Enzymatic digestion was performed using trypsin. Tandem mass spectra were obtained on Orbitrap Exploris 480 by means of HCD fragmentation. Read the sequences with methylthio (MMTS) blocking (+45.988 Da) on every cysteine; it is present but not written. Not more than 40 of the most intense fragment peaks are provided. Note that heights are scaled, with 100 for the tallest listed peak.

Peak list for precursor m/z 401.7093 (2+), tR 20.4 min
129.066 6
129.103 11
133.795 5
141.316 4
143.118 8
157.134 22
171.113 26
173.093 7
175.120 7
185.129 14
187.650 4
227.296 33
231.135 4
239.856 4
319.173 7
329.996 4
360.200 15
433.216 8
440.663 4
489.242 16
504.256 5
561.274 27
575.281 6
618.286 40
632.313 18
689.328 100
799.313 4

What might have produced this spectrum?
{"LGAGANSGR": "strong"}

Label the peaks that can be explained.
175.120	y1
319.173	y3
433.216	y4
504.256	y5
561.274	y6
632.313	y7
689.328	y8
171.113	b2
143.118	a2
129.066	int(GA)

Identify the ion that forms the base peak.
m/z 689.328: y8, the last 8 residues (GAGANSGR), charge 1+.